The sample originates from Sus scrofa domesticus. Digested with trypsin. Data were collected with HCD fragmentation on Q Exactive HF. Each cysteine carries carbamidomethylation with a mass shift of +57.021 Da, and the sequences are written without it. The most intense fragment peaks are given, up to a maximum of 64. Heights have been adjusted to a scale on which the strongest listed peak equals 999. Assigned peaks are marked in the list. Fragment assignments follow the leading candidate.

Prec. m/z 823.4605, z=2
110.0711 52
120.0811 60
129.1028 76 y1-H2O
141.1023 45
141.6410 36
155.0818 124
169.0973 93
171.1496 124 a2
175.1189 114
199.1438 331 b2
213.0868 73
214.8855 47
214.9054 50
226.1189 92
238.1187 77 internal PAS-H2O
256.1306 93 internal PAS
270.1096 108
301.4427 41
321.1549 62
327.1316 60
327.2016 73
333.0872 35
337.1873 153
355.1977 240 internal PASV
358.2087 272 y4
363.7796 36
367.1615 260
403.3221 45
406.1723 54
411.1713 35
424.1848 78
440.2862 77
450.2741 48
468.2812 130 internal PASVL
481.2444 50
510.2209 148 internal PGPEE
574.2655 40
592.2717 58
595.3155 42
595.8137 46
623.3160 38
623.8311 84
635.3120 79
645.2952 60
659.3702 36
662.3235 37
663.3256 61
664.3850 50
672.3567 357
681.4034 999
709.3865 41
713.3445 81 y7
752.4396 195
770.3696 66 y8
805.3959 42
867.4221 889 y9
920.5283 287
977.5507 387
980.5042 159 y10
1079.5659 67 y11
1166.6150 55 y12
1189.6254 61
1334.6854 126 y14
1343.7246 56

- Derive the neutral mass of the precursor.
  It comes to 1644.906 Da, via (m/z − 1.00728) × 2.

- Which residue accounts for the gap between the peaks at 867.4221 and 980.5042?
  Between the peaks lies a gap of 113.0821, matching leucine or isoleucine (L/I), for which the residue mass is 113.0841.

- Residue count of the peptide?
  The peptide is 17 residues long.

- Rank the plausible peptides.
  VVIPASVLPGPEEPGGK (confidence 99%)